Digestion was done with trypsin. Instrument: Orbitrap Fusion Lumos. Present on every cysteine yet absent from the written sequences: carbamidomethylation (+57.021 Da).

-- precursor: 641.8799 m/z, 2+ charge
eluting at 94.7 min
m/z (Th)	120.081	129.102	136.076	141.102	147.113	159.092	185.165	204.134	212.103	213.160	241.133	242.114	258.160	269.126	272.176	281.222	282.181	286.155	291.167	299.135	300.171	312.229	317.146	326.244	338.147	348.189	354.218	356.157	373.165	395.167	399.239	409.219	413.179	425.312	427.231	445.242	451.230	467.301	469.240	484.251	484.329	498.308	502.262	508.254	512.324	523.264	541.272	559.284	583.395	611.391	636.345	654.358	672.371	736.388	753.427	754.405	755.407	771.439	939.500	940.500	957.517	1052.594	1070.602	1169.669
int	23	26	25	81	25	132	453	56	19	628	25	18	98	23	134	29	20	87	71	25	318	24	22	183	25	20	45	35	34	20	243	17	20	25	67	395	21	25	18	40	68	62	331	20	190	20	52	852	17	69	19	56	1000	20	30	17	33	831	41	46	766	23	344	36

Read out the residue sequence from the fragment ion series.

Precursor: m/z 641.8799; charge: 2+; neutral mass: 1281.745 Da.

Beginning at water plus a proton (19.018), read the y ions from the C-terminus:
y1 147.113: +128.095 = K
y2 204.134: +57.021 = G
y3 291.167: +87.033 = S
y4 348.189: +57.022 = G
y5 445.242: +97.053 = P
y6 502.262: +57.020 = G
y7 559.284: +57.022 = G
y8 672.371: +113.087 = L/I
y9 771.439: +99.068 = V
y10 957.517: +186.078 = W
y11 1070.602: +113.085 = L/I
y12 1169.669: +99.067 = V
From the final y ion to the full peptide (MH+): 113.08 = L/I

b ladder from the N-terminus, baseline proton = 1.007:
b2 213.160: +212.153 = a gap, perhaps L/I + V
b3 326.244: +113.084 = L/I
b4 512.324: +186.080 = W
b5 611.391: +99.067 = V

The peptide that matches is LVIWVLGGPGSGK, with a calculated mass of 1281.745 Da. The ladders do not distinguish L from I.

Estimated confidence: 0.99
Peak labels: 672.371 [y8], 559.284 [y7], 771.439 [y9], 957.517 [y10], 213.160 [b2], 185.165 [a2], 445.242 [y5], 1070.602 [y11], 502.262 [y6], 300.171 [int. IW], 399.239 [int. VIW], 512.324 [b4], 326.244 [b3], 272.176 [int. IW-CO], 159.092 [imm. W], 258.160 [int. WV-CO], 286.155 [int. WV], 291.167 [y3], 611.391 [b5], 484.329 [a4], 427.231 [y5-H2O], 498.308 [int. VIWV], 204.134 [y2], 654.358 [y8-H2O], 541.272 [y7-H2O], 940.500 [y10-H2O isotope], 939.500 [y10-H2O], 484.251 [y6-H2O], 1169.669 [y12], 753.427 [y9-H2O], 129.102 [y1-H2O], 299.135 [int. GPGS], 147.113 [y1], 269.126 [int. GGPG], 1052.594 [y11-H2O], 348.189 [y4], 212.103 [int. GGP], 242.114 [int. PGS], 754.405 [y9-NH3], 583.395 [a5]